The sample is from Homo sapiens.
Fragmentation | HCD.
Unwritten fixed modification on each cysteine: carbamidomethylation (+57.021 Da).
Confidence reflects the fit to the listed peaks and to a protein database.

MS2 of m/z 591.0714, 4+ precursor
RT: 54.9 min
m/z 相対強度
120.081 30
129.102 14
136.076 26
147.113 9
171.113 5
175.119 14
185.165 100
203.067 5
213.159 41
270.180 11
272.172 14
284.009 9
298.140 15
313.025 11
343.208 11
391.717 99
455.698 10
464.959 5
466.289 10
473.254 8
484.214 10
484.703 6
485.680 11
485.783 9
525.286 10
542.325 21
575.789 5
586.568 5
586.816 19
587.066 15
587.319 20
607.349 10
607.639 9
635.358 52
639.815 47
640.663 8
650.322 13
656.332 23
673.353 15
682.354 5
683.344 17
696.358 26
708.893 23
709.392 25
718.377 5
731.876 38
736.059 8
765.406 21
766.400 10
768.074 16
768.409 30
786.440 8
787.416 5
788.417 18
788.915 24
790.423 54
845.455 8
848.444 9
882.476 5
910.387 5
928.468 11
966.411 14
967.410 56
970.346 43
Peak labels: imm(F) (120.081), a2 (129.102), imm(Y) (136.076), internal-LG (171.113), y1 (175.119), internal-SD (203.067), y2 (272.172), b8²⁺ (391.717), y8²⁺ (485.783), y4-NH3 (525.286), y4 (542.325), parent-H2O⁴⁺ (586.568), parent-NH3⁴⁺ (586.816), parent-NH3⁴⁺+i (587.066), parent-NH3⁴⁺+2i (587.319), y11²⁺ (635.358), b12²⁺ (639.815), y5-NH3 (656.332), y5 (673.353), b13²⁺ (696.358), y12²⁺ (708.893), y12²⁺+i (709.392), b14²⁺ (731.876), y6 (786.440), b15²⁺ (788.417), b15²⁺+i (788.915), y13²⁺ (790.423), b9-NH3 (928.468)
Peptide candidates:
  VGRLGPSDYFGEIALLMNRPR (prob. 90%)
Share of listed intensity explained: 54%; Bond coverage: 11 of 20; Neutral mass: 2360.256 Da; Stretches of unproven order: V1-D8, G11-E12, N18-R19